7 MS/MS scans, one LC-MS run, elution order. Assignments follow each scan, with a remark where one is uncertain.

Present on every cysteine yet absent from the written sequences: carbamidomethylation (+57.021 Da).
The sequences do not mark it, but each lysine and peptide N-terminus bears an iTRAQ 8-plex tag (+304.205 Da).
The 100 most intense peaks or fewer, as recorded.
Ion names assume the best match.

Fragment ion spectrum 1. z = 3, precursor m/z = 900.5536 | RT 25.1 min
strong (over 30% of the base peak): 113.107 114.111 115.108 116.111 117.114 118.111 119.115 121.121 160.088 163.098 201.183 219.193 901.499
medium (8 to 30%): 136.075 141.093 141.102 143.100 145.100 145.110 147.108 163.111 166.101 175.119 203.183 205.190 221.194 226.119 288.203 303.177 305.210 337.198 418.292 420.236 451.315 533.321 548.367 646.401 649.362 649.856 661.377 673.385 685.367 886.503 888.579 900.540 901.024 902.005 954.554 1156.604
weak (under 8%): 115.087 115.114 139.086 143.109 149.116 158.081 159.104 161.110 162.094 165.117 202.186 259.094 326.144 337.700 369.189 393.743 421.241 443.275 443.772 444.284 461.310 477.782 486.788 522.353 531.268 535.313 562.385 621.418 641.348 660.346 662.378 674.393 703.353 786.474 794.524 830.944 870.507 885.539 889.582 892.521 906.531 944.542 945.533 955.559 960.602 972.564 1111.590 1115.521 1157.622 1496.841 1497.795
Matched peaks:
114.11,reporter
113.11,reporter
116.11,reporter
119.12,reporter
115.11,reporter
118.11,reporter
117.11,reporter
121.12,reporter
661.38,b3
420.24,b1
451.32,y1
305.21,cleaved tag
954.55,b12++
888.58,y6
533.32,b2
662.38,b3 isotope
115.11,reporter
421.24,b1 isotope
522.35,y2
945.53,b12-H2O++
889.58,y6 isotope
1111.59,b7
870.51,b10++
794.52,y10++
621.42,y3
Proposed peptides:
1. DLQPQPQPVKAPVAVAK as its M+1 isotope, probability 0.90
Monoisotopic mass: 2697.6309 Da; Organism: Microcystis aeruginosa; Measured neutral mass: 2698.639 Da (M+1 peak); Order not fixed by the main ion series: P4-Q7, P8-K10, V13-A14

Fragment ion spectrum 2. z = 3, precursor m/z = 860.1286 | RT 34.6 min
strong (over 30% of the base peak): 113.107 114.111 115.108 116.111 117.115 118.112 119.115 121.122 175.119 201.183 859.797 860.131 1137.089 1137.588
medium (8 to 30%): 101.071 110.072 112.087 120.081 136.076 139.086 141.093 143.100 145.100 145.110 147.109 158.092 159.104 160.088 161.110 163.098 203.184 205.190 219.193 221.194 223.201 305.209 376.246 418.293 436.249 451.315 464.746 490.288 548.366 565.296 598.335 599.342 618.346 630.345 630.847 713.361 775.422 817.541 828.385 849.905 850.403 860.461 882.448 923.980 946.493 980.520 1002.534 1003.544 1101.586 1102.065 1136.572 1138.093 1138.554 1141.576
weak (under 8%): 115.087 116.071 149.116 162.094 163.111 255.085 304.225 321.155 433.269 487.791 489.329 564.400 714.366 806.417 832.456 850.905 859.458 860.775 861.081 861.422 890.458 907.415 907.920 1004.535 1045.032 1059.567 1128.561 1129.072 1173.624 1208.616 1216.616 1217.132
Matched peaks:
116.11,reporter
175.12,y1
119.12,reporter
117.12,reporter
118.11,reporter
121.12,reporter
115.11,reporter
114.11,reporter
113.11,reporter
859.80,p+++ isotope
860.13,p+++ 2nd isotope
860.46,p+++ 3rd isotope
376.25,b1
305.21,cleaved tag
1002.53,y9
630.85,y11++ isotope
1003.54,y9 isotope
101.07,imm Q
158.09,y1-NH3
112.09,imm R-NH3
618.35,b3
630.35,y11++
490.29,b2
806.42,y7
859.46,p+++
Proposed peptides:
1. ANQLSLQEETRPVANALFDR as its M+2 isotope, probability 0.65
2. ANQLSLQ(deam)EETRPVANALFDR as its M+1 isotope, probability 0.05
Measured neutral mass: 2577.364 Da (M+2 peak)

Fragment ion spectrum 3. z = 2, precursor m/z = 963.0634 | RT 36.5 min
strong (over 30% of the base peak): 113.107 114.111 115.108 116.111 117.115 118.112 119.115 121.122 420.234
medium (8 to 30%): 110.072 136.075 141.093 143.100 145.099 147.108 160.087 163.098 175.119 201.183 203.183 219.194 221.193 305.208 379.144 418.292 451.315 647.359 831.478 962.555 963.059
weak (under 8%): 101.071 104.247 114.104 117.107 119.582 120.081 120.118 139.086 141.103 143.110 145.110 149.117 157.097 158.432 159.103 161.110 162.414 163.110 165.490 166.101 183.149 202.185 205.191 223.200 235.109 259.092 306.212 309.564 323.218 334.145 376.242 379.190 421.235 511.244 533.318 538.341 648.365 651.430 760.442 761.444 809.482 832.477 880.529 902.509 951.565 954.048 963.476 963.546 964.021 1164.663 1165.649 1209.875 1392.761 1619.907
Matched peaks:
119.12,reporter
118.11,reporter
121.12,reporter
116.11,reporter
115.11,reporter
114.11,reporter
117.12,reporter
420.23,b1
113.11,reporter
647.36,b3
451.32,y1
305.21,cleaved tag
963.06,p++ isotope
831.48,b5
962.56,p++
760.44,b4
533.32,b2
538.34,y2
648.37,b3 isotope
880.53,y6
421.24,b1 isotope
761.44,b4 isotope
120.12,reporter
951.57,y7
832.48,b5 isotope
117.11,reporter
954.05,p-NH3++
902.51,b6
651.43,y3
114.10,reporter
306.21,cleaved tag isotope
Proposed peptides:
1. DINIAAAAASALSK as its M+1 isotope, probability 0.99
Monoisotopic mass: 1923.1250 Da; Organism: Microcystis aeruginosa; Measured neutral mass: 1924.112 Da (M+1 peak); Order not fixed by the main ion series: A9-A11

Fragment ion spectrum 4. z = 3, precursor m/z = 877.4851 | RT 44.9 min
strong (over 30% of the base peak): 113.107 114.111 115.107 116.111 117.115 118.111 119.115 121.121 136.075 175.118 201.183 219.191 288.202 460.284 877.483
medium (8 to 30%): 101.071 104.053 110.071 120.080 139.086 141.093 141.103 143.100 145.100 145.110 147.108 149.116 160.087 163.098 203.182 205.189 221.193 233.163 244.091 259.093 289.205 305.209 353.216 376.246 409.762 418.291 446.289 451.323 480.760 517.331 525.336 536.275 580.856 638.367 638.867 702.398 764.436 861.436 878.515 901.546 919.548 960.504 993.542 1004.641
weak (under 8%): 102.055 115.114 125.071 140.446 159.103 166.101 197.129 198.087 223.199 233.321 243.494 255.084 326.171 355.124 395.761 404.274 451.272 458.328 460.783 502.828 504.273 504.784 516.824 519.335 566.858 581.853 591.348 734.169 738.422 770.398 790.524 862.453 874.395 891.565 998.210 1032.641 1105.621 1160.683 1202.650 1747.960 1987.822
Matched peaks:
288.20,y2
119.12,reporter
121.12,reporter
116.11,reporter
113.11,reporter
117.12,reporter
115.11,reporter
118.11,reporter
114.11,reporter
175.12,y1
136.08,imm Y
460.28,b5++
638.37,b8++
101.07,imm Q
580.86,b7++
702.40,b9++
305.21,cleaved tag
409.76,b4++
638.87,b8++ isotope
764.44,y6
919.55,b5
901.55,b5-H2O
289.21,y2 isotope
353.22,b3++
517.33,b6++ isotope
451.27,b5-H2O++
591.35,b2-NH3
460.78,b5++ isotope
504.27,y4
1032.64,b6
516.82,b6++
891.57,a5
115.11,reporter
Proposed peptides:
1. RFPLTIQN(deam)QAYDIFITDLR as its M+1 isotope, probability 0.85
Monoisotopic mass: 2628.4218 Da; Organism: Microcystis aeruginosa; Measured neutral mass: 2629.433 Da (M+1 peak); Order not fixed by the main ion series: R1-P3, A10-I13, F14-I15, T16-D17

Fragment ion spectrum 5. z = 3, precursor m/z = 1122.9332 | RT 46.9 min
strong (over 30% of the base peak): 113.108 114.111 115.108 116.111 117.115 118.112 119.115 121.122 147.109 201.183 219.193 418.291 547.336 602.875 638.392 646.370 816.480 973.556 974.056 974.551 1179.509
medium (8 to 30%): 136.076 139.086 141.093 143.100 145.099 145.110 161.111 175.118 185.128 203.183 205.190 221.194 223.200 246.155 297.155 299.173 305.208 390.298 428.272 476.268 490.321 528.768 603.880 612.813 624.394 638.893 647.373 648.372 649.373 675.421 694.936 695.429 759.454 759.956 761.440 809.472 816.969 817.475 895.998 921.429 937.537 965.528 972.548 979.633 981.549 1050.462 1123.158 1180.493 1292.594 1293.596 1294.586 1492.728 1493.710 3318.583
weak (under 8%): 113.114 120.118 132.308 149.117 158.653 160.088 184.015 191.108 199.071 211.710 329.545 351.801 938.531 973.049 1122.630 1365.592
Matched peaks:
116.11,reporter
115.11,reporter
121.12,reporter
118.11,reporter
646.37,y6
117.12,reporter
119.12,reporter
816.48,b9++
113.11,reporter
418.29,b1
114.11,reporter
1179.51,y10
638.39,b6++
602.88,b5++
547.34,b2
638.89,b6++ isotope
175.12,y1
1293.60,y11 isotope
490.32,b3++
972.55,b12-NH3++
1050.46,y9
1292.59,y11
759.45,b8++
979.63,b3
647.37,y6 isotope
297.16,int. PQA
759.96,b8++ isotope
648.37,y6 2nd isotope
390.30,a1
694.94,b7++
246.16,y2
185.13,int. AI
937.54,b11++
921.43,y8
476.27,y4
973.05,b12-NH3++ isotope
120.12,reporter
113.11,reporter
Proposed peptides:
1. IEKPQAIENLESIIEECDGIMVAR as its M+1 isotope, probability 0.90
2. IEKPQAIEN(deam)LESIIEECDGIMVAR, probability 0.10
Monoisotopic mass: 3364.7832 Da; Organism: Microcystis aeruginosa; Measured neutral mass: 3365.778 Da (M+1 peak); Order not fixed by the main ion series: P4-Q5, L10-E11, S12-I13, C17-D18, G19-I20, M21-V22

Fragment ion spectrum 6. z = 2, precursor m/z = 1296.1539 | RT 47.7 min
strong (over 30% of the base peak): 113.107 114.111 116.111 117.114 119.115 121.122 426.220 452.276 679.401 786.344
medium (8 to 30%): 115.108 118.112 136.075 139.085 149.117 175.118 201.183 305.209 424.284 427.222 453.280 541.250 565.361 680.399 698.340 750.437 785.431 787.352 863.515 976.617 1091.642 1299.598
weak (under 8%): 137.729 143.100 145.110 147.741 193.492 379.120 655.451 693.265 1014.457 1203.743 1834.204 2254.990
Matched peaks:
426.22,y4
452.28,b1
121.12,reporter
116.11,reporter
114.11,reporter
119.12,reporter
117.11,reporter
113.11,reporter
679.40,b3
786.34,y8
750.44,b4
118.11,reporter
424.28,a1
115.11,reporter
427.22,y4 isotope
541.25,y5
1091.64,b7
565.36,b2
863.52,b5
1299.60,y13
976.62,b6
305.21,cleaved tag
787.35,y8 isotope
453.28,b1 isotope
175.12,y1
680.40,b3 isotope
1014.46,y10
Proposed peptides:
1. FLNALIDAEGIDLDSSAN(deam)GHGR as its M+1 isotope, probability 0.90
Monoisotopic mass: 2589.2978 Da; Organism: Microcystis aeruginosa; Measured neutral mass: 2590.293 Da (M+1 peak); Order not fixed by the main ion series: A8-E9, G10-D12, L13-D14, S15-A17, G19-G21

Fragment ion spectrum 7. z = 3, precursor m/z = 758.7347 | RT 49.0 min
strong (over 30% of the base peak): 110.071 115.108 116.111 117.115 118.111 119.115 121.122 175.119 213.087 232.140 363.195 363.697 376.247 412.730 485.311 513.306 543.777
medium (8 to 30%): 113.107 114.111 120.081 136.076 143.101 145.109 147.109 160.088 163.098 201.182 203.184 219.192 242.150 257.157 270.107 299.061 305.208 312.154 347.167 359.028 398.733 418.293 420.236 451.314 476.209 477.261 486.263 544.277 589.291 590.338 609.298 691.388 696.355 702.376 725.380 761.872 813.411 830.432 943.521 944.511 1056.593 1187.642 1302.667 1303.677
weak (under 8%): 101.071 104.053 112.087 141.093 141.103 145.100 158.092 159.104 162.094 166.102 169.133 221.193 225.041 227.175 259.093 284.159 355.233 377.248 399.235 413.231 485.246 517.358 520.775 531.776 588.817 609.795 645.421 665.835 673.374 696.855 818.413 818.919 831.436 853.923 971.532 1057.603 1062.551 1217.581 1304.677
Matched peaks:
363.20,b4++
232.14,y2
513.31,b2
376.25,b1
116.11,reporter
543.78,b7++
213.09,int. PD
117.12,reporter
363.70,b4++ isotope
119.12,reporter
110.07,imm H
175.12,y1
115.11,reporter
118.11,reporter
121.12,reporter
485.31,a2
412.73,b5++
114.11,reporter
589.29,y5
544.28,b7++ isotope
943.52,y8
702.38,y6
113.11,reporter
257.16,b2++
477.26,b6-H2O++
830.43,y7
609.30,b8++
725.38,b4
1056.59,y9
347.17,y3
1302.67,y11
312.15,int. PDV
813.41,y7-NH3
476.21,y4
486.26,b6++
242.15,int. LQ
305.21,cleaved tag
1187.64,y10
1303.68,y11 isotope
413.23,b5++ isotope
831.44,y7 isotope
355.23,int. LLQ
971.53,b6
227.18,int. LL
1217.58,b8
1304.68,y11 2nd isotope
101.07,imm Q
158.09,y1-NH3
1057.60,y9 isotope
377.25,b1 isotope
609.80,b8++ isotope
665.84,b9++
104.05,imm M
112.09,imm R-NH3
Proposed peptides:
1. AHPDVFN(deam)MLLQILEDGR as its M+1 isotope, probability 0.90
Monoisotopic mass: 2272.1829 Da; Organism: Microcystis aeruginosa; Measured neutral mass: 2273.182 Da (M+1 peak); Order not fixed by the main ion series: P3-D4

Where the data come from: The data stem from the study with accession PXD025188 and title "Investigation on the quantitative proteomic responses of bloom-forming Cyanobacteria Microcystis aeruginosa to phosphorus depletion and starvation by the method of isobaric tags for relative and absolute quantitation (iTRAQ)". Taxon: Microcystis aeruginosa. The study asks how phosphorus limitation changes the proteome of the bloom-forming cyanobacterium Microcystis aeruginosa FACHB-905 and its microcystin production. Cultures were grown for 7 days at 5.4, 0.054 or 0 mg/L phosphorus, and biological replicates were combined in one 8-plex iTRAQ experiment. The runs are the 15 SCX fractions of that single labelled mixture. Conditions of this sample: strain: FACHB-905; material: cells; medium: BG-11 with varied phosphorus; time: 7 days; mixed conditions: phosphorus 5.4 mg/L (2 replicates), 0.054 mg/L (3 replicates), 0 mg/L (3 replicates); fraction: SCX fraction 10. The sample was digested using trypsin. The mass spectrometer used was Q Exactive HF, with HCD as the fragmentation method.